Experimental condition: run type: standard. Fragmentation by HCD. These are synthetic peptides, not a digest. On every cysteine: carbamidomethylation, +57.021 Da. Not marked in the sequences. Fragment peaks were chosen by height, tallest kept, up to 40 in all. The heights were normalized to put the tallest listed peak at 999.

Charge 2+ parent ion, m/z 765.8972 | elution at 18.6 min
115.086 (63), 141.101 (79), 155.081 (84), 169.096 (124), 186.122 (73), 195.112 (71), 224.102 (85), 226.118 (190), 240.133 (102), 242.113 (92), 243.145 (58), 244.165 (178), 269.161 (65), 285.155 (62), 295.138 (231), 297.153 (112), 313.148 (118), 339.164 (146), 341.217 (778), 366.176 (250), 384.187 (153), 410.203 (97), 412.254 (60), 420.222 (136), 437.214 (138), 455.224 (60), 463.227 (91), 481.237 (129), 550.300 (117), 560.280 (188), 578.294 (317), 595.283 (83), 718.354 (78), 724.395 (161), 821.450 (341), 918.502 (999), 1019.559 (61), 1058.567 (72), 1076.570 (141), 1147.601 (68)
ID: ASGPAAGTPPPQSAPPK
ID confidence: very high, 99%
Chemical formula: C67H107N19O22; Share of listed intensity explained: 85%; Bond coverage: 9 of 16
Assigned peaks:
918.502	y9
341.217	y3
821.450	y8
578.294	internal PPPQSA
366.176	b5-H2O
295.138	b4-H2O
226.118	internal PQ
244.165	y2
724.395	y7
384.187	b5
1076.570	y11
437.214	b6-H2O
420.222	internal PPPQ
481.237	internal PPQSA
169.096	internal PA
313.148	b4
297.153	internal GPAA
240.133	internal PAA
410.203	internal PPQS
242.113	internal SGP
224.102	internal SGP-H2O
155.081	internal GP
595.283	b8-H2O
141.101	internal PA-CO
1058.567	y11-H2O
195.112	internal PP
1147.601	y12
285.155	a4
412.254	y4
455.224	b6